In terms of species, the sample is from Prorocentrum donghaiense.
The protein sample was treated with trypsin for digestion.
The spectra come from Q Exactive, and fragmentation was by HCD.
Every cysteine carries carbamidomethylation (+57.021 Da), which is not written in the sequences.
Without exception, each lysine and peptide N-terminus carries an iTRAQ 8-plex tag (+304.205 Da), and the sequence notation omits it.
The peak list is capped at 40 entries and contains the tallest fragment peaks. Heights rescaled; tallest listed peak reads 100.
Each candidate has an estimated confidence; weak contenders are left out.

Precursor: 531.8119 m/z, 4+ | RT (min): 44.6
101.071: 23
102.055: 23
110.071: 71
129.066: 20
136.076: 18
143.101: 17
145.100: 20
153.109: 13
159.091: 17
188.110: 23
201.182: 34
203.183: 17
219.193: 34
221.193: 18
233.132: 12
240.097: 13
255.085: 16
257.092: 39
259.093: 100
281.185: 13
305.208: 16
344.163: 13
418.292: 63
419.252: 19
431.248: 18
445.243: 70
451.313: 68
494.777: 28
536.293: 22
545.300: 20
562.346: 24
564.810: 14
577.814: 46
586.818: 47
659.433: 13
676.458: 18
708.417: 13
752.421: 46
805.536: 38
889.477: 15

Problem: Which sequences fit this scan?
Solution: YGLNHVTTLIEQK
Chance of being right: 0.99
Close rivals: none close

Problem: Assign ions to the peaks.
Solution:
- imm. Q, 101.071
- imm. E, 102.055
- imm. H, 110.071
- imm. Y, 136.076
- cleaved tag, 305.208
- b(5)^2, 445.243
- y(1), 451.313
- b(6)^2, 494.777
- b(7)-H2O^2, 536.293
- b(7)^2, 545.300
- y(2)-NH3, 562.346
- b(8)-H2O^2, 586.818
- y(3), 708.417
- b(4), 752.421
- b(5), 889.477